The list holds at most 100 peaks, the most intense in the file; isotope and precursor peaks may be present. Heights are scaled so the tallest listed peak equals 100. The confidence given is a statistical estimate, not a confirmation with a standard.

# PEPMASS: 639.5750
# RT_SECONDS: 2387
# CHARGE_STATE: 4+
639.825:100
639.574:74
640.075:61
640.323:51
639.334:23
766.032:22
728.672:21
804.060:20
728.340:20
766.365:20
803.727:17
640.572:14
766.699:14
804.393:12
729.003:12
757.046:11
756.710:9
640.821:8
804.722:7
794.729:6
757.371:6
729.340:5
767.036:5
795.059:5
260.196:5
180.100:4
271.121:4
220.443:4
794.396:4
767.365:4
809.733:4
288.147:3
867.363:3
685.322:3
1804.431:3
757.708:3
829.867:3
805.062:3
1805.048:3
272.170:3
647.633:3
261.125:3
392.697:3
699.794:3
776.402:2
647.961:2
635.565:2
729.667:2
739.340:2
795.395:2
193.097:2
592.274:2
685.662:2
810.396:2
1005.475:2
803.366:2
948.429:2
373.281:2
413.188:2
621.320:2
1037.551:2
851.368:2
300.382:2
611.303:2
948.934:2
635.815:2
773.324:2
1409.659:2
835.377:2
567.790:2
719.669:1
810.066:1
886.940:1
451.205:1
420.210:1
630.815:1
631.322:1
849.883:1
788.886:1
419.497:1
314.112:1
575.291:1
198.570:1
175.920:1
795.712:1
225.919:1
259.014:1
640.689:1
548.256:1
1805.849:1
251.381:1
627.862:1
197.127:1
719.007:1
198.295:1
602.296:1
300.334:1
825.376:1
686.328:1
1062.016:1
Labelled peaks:
| m/z | ion |
|---|---|
| 260.20 | y2+ |
| 373.28 | y3+ |
| 756.71 | y22+++ |
| 567.79 | y22++++ |
| 288.15 | b2+ |
| 392.70 | b7++ |
| 647.63 | b19+++ |
| 685.32 | b20+++ |
| 728.34 | b21+++ |
| 766.03 | b22+++ |
| 803.73 | b23+++ |
| 271.12 | b2-NH3+ |
| 639.57 | precursor++++ |
| 197.13 | internal PV |
| 639.83 | precursor++++ 13C |
| 640.08 | precursor++++ 13C2 |
| 640.32 | precursor++++ 13C3 |
| 685.66 | b20+++ 13C |
| 728.67 | b21+++ 13C |
| 729.00 | b21+++ 13C2 |
| 729.34 | b21+++ 13C3 |
| 757.05 | y22+++ 13C |
| 766.37 | b22+++ 13C |
| 766.70 | b22+++ 13C2 |
| 767.04 | b22+++ 13C3 |
| 804.06 | b23+++ 13C |
| 804.39 | b23+++ 13C2 |
| 804.72 | b23+++ 13C3 |
Top candidate: MRPGGERPVEGGACNGRSELELLK
Certainty: 0.90
Other candidates: none found
Modifications: none | Formula: C105H179N35O35S2 | Monoisotopic mass: 2554.2744 Da | Precursor mass error: -1.4 ppm | Backbone bonds with an ion: 7 of 23 | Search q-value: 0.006 | Precursor neutral mass: 2554.271 Da

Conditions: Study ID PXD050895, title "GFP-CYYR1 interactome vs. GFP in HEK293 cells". Sampled organism(s): Homo sapiens. The sample: strain: HEK293; material: cell lysate; extract: GFP-Trap affinity pull-down. The peptides come from proteins digested with trypsin. The spectra come from Q Exactive HF-X, and fragmentation was by HCD.